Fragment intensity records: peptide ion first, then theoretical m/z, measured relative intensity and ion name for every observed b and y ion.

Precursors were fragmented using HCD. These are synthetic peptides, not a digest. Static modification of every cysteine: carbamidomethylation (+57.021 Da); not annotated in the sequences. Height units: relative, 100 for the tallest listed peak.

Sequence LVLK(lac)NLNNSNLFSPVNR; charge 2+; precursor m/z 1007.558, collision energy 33
1. [175.119,22.64] <y1>
2. [213.160,52.10] <b2>
3. [289.162,16.00] <y2>
4. [326.244,9.41] <b3>
5. [388.230,3.52] <y3>
6. [485.283,100.00] <y4>
7. [526.360,9.63] <b4>
8. [572.315,81.54] <y5>
9. [640.403,11.76] <b5>
10. [719.383,54.74] <y6>
11. [753.487,7.74] <b6>
12. [832.468,24.19] <y7>
13. [946.510,26.03] <y8>
14. [1033.542,32.37] <y9>
15. [1147.585,44.19] <y10>
16. [1261.628,99.61] <y11>
17. [1295.732,3.69] <b11>
18. [1374.712,42.38] <y12>
19. [1488.755,81.30] <y13>
20. [1688.871,20.67] <y14>
21. [1801.956,9.00] <y15>

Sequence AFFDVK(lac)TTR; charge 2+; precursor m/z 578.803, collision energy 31
1. [175.119,34.25] <y1>
2. [219.113,59.13] <b2>
3. [276.167,10.47] <y2>
4. [289.169,0.94] <y4++>
5. [338.703,7.59] <y5++>
6. [377.214,28.49] <y3>
7. [396.217,1.85] <y6++>
8. [469.751,10.93] <y7++>
9. [481.208,5.38] <b4>
10. [491.748,1.80] <b8++>
11. [543.285,1.47] <y8++>
12. [577.330,62.21] <y4>
13. [580.277,1.28] <b5>
14. [676.399,59.18] <y5>
15. [780.393,1.30] <b6>
16. [791.426,78.37] <y6>
17. [938.494,100.00] <y7>
18. [982.488,0.70] <b8>
19. [1085.563,3.02] <y8>

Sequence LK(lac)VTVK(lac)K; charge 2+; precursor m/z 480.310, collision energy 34
1. [147.113,28.81] <y1>
2. [314.207,29.22] <b2>
3. [347.229,71.97] <y2>
4. [413.276,9.30] <b3>
5. [446.297,41.87] <y3>
6. [514.324,36.33] <b4>
7. [613.392,13.05] <b5>
8. [646.413,100.00] <y5>

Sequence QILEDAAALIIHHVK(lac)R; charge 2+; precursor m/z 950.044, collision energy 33
1. [175.119,76.86] <y1>
2. [242.150,78.22] <b2>
3. [355.234,22.96] <b3>
4. [474.303,21.73] <y3>
5. [611.362,57.47] <y4>
6. [748.421,100.00] <y5>
7. [861.505,90.53] <y6>
8. [974.589,65.82] <y7>
9. [1087.673,80.96] <y8>
10. [1158.711,71.09] <y9>
11. [1229.748,58.06] <y10>
12. [1300.785,39.60] <y11>
13. [1415.812,49.32] <y12>
14. [1544.854,33.18] <y13>
15. [1657.938,40.04] <y14>

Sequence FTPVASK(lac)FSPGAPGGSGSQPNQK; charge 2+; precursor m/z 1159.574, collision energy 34
1. [147.113,2.80] <y1>
2. [249.123,8.25] <b2>
3. [275.171,4.69] <y2>
4. [346.176,2.69] <b3>
5. [389.214,5.45] <y3>
6. [445.245,3.49] <b4>
7. [486.267,67.82] <y4>
8. [516.282,6.30] <b5>
9. [596.306,4.31] <b11++>
10. [603.314,2.87] <b6>
11. [614.326,2.59] <y5>
12. [701.358,5.07] <y6>
13. [758.379,12.76] <y7>
14. [803.430,5.86] <b7>
15. [845.411,6.95] <y8>
16. [902.433,7.02] <y9>
17. [950.498,2.84] <b8>
18. [959.454,5.28] <y10>
19. [1056.507,100.00] <y11>
20. [1127.544,9.12] <y12>
21. [1184.565,9.07] <y13>
22. [1281.618,73.83] <y14>
23. [1368.650,25.24] <y15>
24. [1515.719,11.57] <y16>
25. [1802.867,4.38] <y18>

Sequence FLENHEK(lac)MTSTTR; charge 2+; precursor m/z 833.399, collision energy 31
1. [175.119,50.24] <y1>
2. [261.160,43.29] <b2>
3. [276.167,23.74] <y2>
4. [377.214,10.99] <y3>
5. [390.202,16.47] <b3>
6. [464.246,26.05] <y4>
7. [504.245,5.47] <b4>
8. [513.250,2.02] <y8++>
9. [551.255,1.18] <b8++>
10. [565.294,41.94] <y5>
11. [581.780,48.32] <y9++>
12. [638.801,68.99] <y10++>
13. [641.304,31.15] <b5>
14. [696.334,54.64] <y6>
15. [703.322,32.20] <y11++>
16. [759.865,25.17] <y12++>
17. [770.347,12.54] <b6>
18. [896.451,54.49] <y7>
19. [970.463,8.87] <b7>
20. [1025.493,100.00] <y8>
21. [1101.503,2.03] <b8>
22. [1162.552,40.94] <y9>
23. [1276.595,25.39] <y10>
24. [1405.638,18.53] <y11>

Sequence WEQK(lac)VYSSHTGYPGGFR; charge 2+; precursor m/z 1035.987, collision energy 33
1. [175.119,16.15] <y1>
2. [316.129,14.64] <b2>
3. [444.188,20.75] <b3>
4. [533.283,61.72] <y5>
5. [644.304,22.90] <b4>
6. [696.346,12.39] <y6>
7. [743.372,5.22] <b5>
8. [753.368,17.49] <y7>
9. [854.416,27.47] <y8>
10. [991.474,35.08] <y9>
11. [993.468,7.75] <b7>
12. [1078.506,30.27] <y10>
13. [1165.538,57.13] <y11>
14. [1328.602,100.00] <y12>
15. [1427.670,55.13] <y13>
16. [1627.786,14.20] <y14>

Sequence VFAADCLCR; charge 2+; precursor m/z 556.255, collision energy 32
1. [175.119,13.82] <y1>
2. [247.144,48.68] <b2>
3. [304.636,0.61] <y4++>
4. [318.181,13.73] <b3>
5. [335.150,4.76] <y2>
6. [362.149,1.28] <y5++>
7. [397.668,2.29] <y6++>
8. [433.186,0.61] <y7++>
9. [448.234,6.82] <y3>
10. [504.245,2.03] <b5>
11. [506.721,0.28] <y8++>
12. [608.264,26.07] <y4>
13. [723.291,23.12] <y5>
14. [794.328,47.78] <y6>
15. [865.365,100.00] <y7>
16. [1012.434,19.96] <y8>

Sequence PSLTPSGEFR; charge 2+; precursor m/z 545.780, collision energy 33
1. [175.119,25.05] <y1>
2. [185.092,27.37] <b2>
3. [298.176,12.77] <b3>
4. [322.187,12.08] <y2>
5. [346.672,7.45] <y6++>
6. [397.196,1.69] <y7++>
7. [399.224,7.07] <b4>
8. [508.251,2.14] <y4>
9. [595.283,5.77] <y5>
10. [692.336,100.00] <y6>
11. [793.384,29.98] <y7>
12. [906.468,26.66] <y8>
13. [993.500,38.28] <y9>